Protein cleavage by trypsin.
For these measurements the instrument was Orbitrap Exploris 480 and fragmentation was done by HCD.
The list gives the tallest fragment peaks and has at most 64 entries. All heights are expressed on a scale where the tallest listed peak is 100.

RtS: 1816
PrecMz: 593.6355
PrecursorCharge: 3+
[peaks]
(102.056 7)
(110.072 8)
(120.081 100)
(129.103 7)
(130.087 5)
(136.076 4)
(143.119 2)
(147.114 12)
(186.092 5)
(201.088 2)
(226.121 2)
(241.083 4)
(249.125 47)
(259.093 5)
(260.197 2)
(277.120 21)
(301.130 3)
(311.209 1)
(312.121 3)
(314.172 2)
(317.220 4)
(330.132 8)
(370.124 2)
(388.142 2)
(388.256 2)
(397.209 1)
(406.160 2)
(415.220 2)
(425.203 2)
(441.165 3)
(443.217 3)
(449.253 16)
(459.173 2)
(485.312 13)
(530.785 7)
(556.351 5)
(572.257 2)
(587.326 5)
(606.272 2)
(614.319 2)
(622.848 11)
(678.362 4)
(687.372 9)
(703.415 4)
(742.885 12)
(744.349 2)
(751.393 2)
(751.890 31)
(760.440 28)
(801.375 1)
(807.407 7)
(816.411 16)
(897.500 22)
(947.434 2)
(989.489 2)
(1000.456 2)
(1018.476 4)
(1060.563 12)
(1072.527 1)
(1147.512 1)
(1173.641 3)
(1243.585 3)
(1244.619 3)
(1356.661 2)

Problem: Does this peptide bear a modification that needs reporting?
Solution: Negative.

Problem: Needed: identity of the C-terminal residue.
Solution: Lysine, i.e. K.

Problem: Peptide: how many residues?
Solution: It has 16 residues.

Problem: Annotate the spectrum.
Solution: y1 +K 147.114, y2 +I 260.197, y3 +G 317.220, y4 +A 388.256, y5 +P 485.312, y6 +A 556.351, y7 +F 703.415, y8 +G 760.440, y9 +H 897.500, y9(2+) 449.253, y10 +Y 1060.563, y10(2+) 530.785, y11 +L 1173.641, y11(2+) 587.326, y12(2+) +A 622.848, y13(2+) +E 687.372, y14(2+) +E 751.890, y15(2+) +E 816.411, b2 +FE 277.120, b3 +E 406.160, y1-18 129.103, y1-17 130.087, y13-18(2+) 678.362, y14-18(2+) 742.885, y15-18(2+) 807.407, a2 249.125, EA internal 201.088, PAG internal 226.121, EE-18 internal 241.083, EE internal 259.093, YH internal 301.130, EEA-18 internal 312.121, EAL internal 314.172, EEA internal 330.132, EEAL internal 443.217, EEEA internal 459.173, imm E 102.056, imm H 110.072, imm F 120.081, imm Y 136.076

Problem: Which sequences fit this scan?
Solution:
* FEEEALYHGFAPAGIK (prob. 99%)

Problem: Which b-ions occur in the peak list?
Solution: b2 and b3.